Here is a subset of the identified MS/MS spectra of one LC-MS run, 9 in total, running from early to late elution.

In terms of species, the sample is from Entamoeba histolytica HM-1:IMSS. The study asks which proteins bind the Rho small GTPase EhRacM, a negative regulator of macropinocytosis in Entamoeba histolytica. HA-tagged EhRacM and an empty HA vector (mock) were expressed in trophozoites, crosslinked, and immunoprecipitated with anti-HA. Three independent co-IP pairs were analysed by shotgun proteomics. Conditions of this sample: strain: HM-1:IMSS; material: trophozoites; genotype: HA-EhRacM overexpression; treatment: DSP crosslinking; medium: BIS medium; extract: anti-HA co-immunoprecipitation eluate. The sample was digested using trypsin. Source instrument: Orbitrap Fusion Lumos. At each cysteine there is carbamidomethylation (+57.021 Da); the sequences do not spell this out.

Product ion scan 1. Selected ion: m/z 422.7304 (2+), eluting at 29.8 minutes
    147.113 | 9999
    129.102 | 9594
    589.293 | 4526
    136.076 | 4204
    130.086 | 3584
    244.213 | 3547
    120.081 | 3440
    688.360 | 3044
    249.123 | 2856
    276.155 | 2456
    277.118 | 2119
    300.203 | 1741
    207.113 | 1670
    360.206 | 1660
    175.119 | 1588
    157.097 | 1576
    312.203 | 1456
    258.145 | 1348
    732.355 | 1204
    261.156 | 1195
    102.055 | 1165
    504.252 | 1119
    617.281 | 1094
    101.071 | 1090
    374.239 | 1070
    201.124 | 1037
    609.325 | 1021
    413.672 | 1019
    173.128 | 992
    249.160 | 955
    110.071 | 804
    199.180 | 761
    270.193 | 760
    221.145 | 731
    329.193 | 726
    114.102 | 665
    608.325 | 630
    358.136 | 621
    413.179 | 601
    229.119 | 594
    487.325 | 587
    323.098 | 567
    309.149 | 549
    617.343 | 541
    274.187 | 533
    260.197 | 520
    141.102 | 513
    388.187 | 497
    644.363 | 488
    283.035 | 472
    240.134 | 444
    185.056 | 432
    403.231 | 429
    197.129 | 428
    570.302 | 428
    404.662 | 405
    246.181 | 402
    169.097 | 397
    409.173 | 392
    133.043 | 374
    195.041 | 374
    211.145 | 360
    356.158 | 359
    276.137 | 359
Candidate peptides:
1. GVVGEEVR	high
Annotated peaks: y1 = 175.119; y2 = 274.187; y3 = 403.231; y5 = 589.293; y6 = 688.360; b2 = 157.097; a2 = 129.102; imm E = 102.055

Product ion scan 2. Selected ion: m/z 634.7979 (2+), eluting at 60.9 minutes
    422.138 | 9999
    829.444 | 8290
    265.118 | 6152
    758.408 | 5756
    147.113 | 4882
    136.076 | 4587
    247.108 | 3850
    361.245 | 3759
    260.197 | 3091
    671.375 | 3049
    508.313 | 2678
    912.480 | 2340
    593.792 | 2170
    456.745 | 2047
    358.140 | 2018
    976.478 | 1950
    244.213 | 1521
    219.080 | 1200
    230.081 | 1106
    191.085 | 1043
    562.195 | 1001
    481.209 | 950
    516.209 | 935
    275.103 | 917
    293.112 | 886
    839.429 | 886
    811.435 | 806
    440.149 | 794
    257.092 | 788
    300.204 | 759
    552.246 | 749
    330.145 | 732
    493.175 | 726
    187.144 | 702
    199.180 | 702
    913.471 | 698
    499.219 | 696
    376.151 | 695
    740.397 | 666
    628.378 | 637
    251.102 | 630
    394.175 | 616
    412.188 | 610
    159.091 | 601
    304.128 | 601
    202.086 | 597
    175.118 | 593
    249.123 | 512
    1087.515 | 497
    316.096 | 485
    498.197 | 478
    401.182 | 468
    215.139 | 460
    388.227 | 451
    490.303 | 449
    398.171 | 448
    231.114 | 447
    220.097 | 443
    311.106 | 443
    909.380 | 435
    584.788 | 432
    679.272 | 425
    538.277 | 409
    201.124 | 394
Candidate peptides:
1. EYM(+15.99)ASYFTLK	high
Annotated peaks: y1 = 147.113; y2 = 260.197; y3 = 361.245; y4 = 508.313; y5 = 671.375; y6 = 758.408; y7 = 829.444; y8 = 976.478; b2 = 293.112; b3 = 440.149; y4-H2O = 490.303; y6-H2O = 740.397; y7-H2O = 811.435; y8-CH4SO = 912.480; b2-H2O = 275.103; b3-CH4SO = 376.151; b3-H2O = 422.138; b4-H2O = 493.175; a2 = 265.118; internal TL-CO = 187.144; internal M(+15.99)A-CO = 191.085; internal TL = 215.139; internal M(+15.99)A = 219.080; internal FT-H2O = 231.114; internal FT = 249.123; internal SY = 251.102; internal YM(+15.99) = 311.106; internal YFT-H2O = 394.175; internal SYF = 398.171; internal YFT = 412.188; internal SYFT = 499.219; imm Y = 136.076

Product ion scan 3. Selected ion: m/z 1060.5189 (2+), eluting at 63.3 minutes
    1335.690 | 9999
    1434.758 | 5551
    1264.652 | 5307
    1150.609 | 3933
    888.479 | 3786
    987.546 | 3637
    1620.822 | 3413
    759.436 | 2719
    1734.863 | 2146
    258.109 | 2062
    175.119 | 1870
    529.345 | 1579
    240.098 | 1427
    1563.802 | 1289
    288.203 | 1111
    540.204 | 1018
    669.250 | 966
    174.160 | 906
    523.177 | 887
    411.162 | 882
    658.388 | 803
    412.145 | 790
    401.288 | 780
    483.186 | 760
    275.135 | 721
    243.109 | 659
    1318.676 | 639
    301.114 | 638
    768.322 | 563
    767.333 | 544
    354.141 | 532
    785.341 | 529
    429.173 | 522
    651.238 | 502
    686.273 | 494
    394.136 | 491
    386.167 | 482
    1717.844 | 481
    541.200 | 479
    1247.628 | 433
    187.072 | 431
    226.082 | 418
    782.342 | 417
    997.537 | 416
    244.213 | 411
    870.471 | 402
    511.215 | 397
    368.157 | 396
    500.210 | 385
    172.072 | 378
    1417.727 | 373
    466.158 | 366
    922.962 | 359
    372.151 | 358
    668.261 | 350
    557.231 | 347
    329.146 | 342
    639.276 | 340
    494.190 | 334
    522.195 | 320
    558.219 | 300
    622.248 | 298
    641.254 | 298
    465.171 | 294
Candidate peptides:
1. GAEQNGEVANYVETEQIIR	high
Annotated peaks: y1 = 175.119; y2 = 288.203; y3 = 401.288; y4 = 529.345; y5 = 658.388; y6 = 759.436; y7 = 888.479; y8 = 987.546; y9 = 1150.609; y10 = 1264.652; y11 = 1335.690; y12 = 1434.758; y13 = 1563.802; y14 = 1620.822; y15 = 1734.863; b3 = 258.109; b4 = 386.167; b5 = 500.210; b6 = 557.231; b7 = 686.273; b8 = 785.341; y7-H2O = 870.471; y10-NH3 = 1247.628; y12-NH3 = 1417.727; y15-NH3 = 1717.844; y16-H2O^2 = 922.962; b3-H2O = 240.098; b4-H2O = 368.157; b5-NH3 = 483.186; b6-NH3 = 540.204; b7-H2O = 668.261; b7-NH3 = 669.250; b8-H2O = 767.333; b8-NH3 = 768.322; internal NG = 172.072; internal GE = 187.072; internal QN = 243.109; internal NGE = 301.114; internal AEQ = 329.146; internal EQN-H2O = 354.141; internal EQN = 372.151; internal EQNG = 429.173

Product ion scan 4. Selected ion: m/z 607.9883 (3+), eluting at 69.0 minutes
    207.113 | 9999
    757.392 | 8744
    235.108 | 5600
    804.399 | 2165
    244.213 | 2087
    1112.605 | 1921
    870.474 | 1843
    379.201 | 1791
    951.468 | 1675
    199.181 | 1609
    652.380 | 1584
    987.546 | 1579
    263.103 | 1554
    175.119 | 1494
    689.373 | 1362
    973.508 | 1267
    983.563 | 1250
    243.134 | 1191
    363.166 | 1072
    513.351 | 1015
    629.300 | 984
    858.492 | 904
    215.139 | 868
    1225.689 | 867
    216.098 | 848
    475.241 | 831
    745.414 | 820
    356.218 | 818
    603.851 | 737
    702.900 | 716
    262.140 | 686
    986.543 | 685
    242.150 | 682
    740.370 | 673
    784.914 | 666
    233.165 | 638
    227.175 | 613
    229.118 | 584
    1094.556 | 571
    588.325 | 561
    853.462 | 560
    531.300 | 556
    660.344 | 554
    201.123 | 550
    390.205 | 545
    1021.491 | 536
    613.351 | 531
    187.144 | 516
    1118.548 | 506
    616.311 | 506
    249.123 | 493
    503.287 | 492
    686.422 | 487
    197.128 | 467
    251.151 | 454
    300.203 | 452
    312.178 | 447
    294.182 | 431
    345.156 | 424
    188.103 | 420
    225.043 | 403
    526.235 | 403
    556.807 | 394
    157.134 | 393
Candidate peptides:
1. AYNTFIELLPENNRK	high
Annotated peaks: y4 = 531.300; y5 = 660.344; y6 = 757.392; y6^2 = 379.201; y7 = 870.474; y8 = 983.563; y9 = 1112.605; y9^2 = 556.807; y10 = 1225.689; y10^2 = 613.351; b2 = 235.108; y6-NH3 = 740.370; a2 = 207.113; internal NT-CO = 188.103; internal LL-CO = 199.181; internal IE-CO = 215.139; internal NT = 216.098; internal LL = 227.175; internal IE = 243.134; internal TF = 249.123; internal NTF-H2O = 345.156; internal IEL = 356.218; internal NTF = 363.166; internal FIE = 390.205; internal FIEL = 503.287
Probable second peptide in the scan: DFFDTLYHR/2 at m/z 607.29, with y1 = 175.119; b2 = 263.103; y2 = 312.178; y3 = 475.241; y4 = 588.325; y5 = 689.373; y6 = 804.399; y7 = 951.468

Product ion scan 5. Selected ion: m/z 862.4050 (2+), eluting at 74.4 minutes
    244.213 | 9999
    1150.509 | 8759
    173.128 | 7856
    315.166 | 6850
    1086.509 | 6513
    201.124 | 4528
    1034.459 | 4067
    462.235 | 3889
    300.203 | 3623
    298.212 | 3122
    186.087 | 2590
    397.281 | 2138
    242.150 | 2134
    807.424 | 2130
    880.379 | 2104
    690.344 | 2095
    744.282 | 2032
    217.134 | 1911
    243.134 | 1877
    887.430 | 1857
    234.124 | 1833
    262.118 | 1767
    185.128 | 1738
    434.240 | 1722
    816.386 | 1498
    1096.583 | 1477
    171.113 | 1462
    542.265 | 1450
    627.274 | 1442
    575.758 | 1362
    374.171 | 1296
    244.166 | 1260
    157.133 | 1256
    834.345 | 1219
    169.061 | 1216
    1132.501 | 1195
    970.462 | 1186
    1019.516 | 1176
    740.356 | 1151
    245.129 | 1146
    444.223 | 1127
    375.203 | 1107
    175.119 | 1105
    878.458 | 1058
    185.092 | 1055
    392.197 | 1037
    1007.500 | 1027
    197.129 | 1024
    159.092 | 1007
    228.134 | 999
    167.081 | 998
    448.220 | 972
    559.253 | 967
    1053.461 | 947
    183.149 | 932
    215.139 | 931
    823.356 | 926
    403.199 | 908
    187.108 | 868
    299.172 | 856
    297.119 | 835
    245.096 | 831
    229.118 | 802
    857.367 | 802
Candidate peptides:
1. TVSDSHLFM(+15.99)PFEGQI	fairly high
Annotated peaks: y6 = 690.344; b2 = 201.124; b6 = 627.274; b7 = 740.356; b8 = 887.430; b8^2 = 444.223; b9 = 1034.459; y2-H2O = 242.150; y2-NH3 = 243.134; y3-H2O = 299.172; b9-CH4SO = 970.462; a2 = 173.128
Probable second peptide in the scan: SINFIPPDGDFDLM(+15.99)K/2 at m/z 862.91, with b3 = 315.166; b4 = 462.235; y9 = 1053.461; y10 = 1150.509

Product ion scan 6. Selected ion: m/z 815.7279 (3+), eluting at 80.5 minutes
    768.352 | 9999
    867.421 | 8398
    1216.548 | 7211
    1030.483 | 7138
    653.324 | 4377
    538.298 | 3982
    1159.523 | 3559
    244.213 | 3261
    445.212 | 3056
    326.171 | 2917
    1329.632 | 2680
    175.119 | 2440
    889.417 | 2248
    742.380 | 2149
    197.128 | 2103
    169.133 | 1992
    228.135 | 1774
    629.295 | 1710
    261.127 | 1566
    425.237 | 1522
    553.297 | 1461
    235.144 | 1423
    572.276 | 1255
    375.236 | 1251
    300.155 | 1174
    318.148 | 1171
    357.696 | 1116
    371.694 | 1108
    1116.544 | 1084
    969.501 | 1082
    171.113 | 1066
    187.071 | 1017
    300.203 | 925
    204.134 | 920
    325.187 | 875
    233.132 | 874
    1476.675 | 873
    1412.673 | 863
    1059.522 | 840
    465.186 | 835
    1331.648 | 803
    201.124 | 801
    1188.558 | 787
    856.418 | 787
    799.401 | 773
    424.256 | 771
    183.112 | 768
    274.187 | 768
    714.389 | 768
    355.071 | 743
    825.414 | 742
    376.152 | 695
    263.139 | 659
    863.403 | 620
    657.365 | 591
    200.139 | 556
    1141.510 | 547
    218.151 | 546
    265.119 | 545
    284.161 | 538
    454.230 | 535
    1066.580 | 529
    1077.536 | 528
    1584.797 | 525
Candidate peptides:
1. AGVPVEVM(+15.99)GLM(+15.99)LGEYVDDYTVR	high
Annotated peaks: y1 = 175.119; y2 = 274.187; y3 = 375.236; y4 = 538.298; y5 = 653.324; y6 = 768.352; y7 = 867.421; y8 = 1030.483; y9 = 1159.523; y10 = 1216.548; y11 = 1329.632; y12 = 1476.675; b3 = 228.135; b4 = 325.187; b5 = 424.256; b6 = 553.297; b8 = 799.401; b9 = 856.418; b10 = 969.501; b11 = 1116.544; y9-H2O = 1141.510; y12-CH4SO = 1412.673; a3 = 200.139; internal VP-CO = 169.133; internal GL = 171.113; internal TV-H2O = 183.112; internal GE = 187.071; internal VP = 197.128; internal TV = 201.124; internal LM(+15.99)-CO = 233.132; internal YV-CO = 235.144; internal LM(+15.99) = 261.127; internal YV = 263.139; internal YT = 265.119; internal LGE = 300.155; internal M(+15.99)GL = 318.148; internal PVE = 326.171; internal EVM(+15.99) = 376.152; internal VPVE = 425.237; internal M(+15.99)GLM(+15.99) = 465.186; internal PVEVM(+15.99) = 572.276; internal PVEVM(+15.99)G = 629.295

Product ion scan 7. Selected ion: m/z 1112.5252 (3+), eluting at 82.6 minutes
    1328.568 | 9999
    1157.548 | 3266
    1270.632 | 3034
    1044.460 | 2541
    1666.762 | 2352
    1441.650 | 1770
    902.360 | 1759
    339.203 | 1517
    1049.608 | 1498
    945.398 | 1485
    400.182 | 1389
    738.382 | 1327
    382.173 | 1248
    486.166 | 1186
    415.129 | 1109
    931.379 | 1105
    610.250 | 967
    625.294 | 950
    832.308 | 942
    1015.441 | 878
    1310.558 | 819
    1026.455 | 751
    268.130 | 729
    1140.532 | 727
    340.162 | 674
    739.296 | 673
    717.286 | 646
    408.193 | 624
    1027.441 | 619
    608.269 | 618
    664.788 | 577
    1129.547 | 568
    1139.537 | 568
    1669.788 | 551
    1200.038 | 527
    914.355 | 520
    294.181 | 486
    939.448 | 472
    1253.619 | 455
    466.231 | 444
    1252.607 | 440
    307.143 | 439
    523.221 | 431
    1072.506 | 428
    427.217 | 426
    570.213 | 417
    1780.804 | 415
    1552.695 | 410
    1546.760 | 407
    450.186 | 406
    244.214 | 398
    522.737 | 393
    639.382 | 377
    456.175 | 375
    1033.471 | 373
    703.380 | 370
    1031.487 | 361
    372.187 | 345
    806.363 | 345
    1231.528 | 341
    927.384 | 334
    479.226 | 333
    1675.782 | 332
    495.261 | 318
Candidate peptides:
1. LPGDADNFDVLLPTSNPQIPSEIYESDTCK	high
Annotated peaks: y2 = 307.143; y3 = 408.193; y4 = 523.221; y5 = 610.250; y6 = 739.296; y7 = 902.360; y8 = 1015.441; y10 = 1231.528; y11 = 1328.568; y11^2 = 664.788; y12 = 1441.650; y14 = 1666.762; y15 = 1780.804; y18^2 = 1033.471; y22^2 = 1253.619; b9 = 945.398; b10 = 1044.460; b11 = 1157.548; b12 = 1270.632; b16 = 1669.788; y11-H2O = 1310.558; y13-NH3 = 1552.695; b9-H2O = 927.384; b10-H2O = 1026.455; b10-NH3 = 1027.441; b11-H2O = 1139.537; b11-NH3 = 1140.532; b12-H2O = 1252.607; a11 = 1129.547; internal PQI = 339.203; internal NPQ = 340.162; internal PTSN = 400.182; internal IPSE = 427.217; internal PGDAD = 456.175; internal PGDADN = 570.213; internal PTSNPQ = 625.294

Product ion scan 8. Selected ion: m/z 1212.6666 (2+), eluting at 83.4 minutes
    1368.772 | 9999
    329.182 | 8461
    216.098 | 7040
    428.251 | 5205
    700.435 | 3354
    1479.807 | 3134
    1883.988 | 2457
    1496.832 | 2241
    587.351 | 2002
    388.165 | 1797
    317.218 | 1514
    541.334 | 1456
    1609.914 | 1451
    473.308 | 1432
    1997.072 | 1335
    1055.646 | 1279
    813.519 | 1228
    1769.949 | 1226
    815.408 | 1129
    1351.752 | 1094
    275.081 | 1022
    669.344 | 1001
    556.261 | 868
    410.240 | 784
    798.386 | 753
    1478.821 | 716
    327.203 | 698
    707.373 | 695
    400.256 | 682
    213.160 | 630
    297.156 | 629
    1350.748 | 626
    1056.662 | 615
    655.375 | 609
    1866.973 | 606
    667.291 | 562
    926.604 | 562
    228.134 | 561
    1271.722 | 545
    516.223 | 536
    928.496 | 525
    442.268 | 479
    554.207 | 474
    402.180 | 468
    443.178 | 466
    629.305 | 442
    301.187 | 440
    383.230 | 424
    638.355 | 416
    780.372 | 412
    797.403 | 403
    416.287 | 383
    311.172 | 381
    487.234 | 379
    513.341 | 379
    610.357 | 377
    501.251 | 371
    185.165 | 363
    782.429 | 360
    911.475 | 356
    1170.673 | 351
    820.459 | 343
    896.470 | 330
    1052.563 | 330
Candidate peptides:
1. TNIVINCIQPTDELILNGVGIK	high
Annotated peaks: y3 = 317.218; y4 = 416.287; y5 = 473.308; y6 = 587.351; y7 = 700.435; y8 = 813.519; y9 = 926.604; y10 = 1055.646; y11 = 1170.673; y12 = 1271.722; y13 = 1368.772; y14 = 1496.832; y15 = 1609.914; y16 = 1769.949; y17 = 1883.988; y18 = 1997.072; b2 = 216.098; b3 = 329.182; b4 = 428.251; b5 = 541.334; b6 = 655.375; b7 = 815.408; b8 = 928.496; y13-NH3 = 1351.752; y14-H2O = 1478.821; y14-NH3 = 1479.807; y17-NH3 = 1866.973; b3-H2O = 311.172; b4-H2O = 410.240; b6-NH3 = 638.355; b7-H2O = 797.403; b7-NH3 = 798.386; a3 = 301.187; a4 = 400.256; a5 = 513.341; internal IV-CO = 185.165; internal IV = 213.160; internal NI = 228.134; internal NC = 275.081; internal NIV = 327.203; internal INC = 388.165; internal CIQ = 402.180; internal PTDE = 443.178; internal VINC = 487.234; internal INCI = 501.251; internal NCIQ = 516.223; internal PTDEL = 556.261; internal PTDELI = 669.344

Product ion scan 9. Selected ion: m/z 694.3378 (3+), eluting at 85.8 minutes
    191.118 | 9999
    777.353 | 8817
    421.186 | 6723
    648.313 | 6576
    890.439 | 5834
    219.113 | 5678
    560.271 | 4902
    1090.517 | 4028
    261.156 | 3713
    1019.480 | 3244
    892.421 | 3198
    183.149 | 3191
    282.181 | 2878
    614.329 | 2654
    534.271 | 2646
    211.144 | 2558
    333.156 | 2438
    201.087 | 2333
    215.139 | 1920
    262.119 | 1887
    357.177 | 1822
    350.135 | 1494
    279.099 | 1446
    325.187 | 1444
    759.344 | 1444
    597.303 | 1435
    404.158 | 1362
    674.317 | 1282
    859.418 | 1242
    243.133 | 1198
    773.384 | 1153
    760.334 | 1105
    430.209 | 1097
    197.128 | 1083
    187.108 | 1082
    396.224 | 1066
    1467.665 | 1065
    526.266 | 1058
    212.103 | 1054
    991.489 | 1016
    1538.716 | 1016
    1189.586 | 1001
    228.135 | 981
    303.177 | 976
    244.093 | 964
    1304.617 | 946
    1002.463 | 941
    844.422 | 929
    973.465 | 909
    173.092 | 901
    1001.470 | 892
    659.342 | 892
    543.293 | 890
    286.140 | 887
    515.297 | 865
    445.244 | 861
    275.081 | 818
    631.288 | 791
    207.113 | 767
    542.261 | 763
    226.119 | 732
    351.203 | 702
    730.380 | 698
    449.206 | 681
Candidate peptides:
1. AFNPLAYDVAEIENLCNK	high
Annotated peaks: y2 = 261.156; y3 = 421.186; y4 = 534.271; y5 = 648.313; y6 = 777.353; y7 = 890.439; y8 = 1019.480; y9 = 1090.517; y10 = 1189.586; y11 = 1304.617; y13 = 1538.716; b2 = 219.113; b3 = 333.156; b4 = 430.209; b5 = 543.293; b6 = 614.329; b8 = 892.421; b9 = 991.489; y3-NH3 = 404.158; y5-NH3 = 631.288; y6-H2O = 759.344; y6-NH3 = 760.334; y8-H2O = 1001.470; y8-NH3 = 1002.463; b5-NH3 = 526.266; b6-NH3 = 597.303; a2 = 191.118; a5 = 515.297; internal AE-CO = 173.092; internal PL-CO = 183.149; internal AE = 201.087; internal PL = 211.144; internal NP = 212.103; internal EI-CO = 215.139; internal NL = 228.135; internal EI = 243.133; internal EN = 244.093; internal FN = 262.119; internal CN = 275.081; internal YD = 279.099; internal PLA = 282.181; internal DVA = 286.140; internal NPL = 325.187; internal AYD = 350.135; internal IEN = 357.177; internal NPLA = 396.224; internal PLAY = 445.244; internal AYDV = 449.206; internal PLAYD = 560.271; internal PLAYDV = 659.342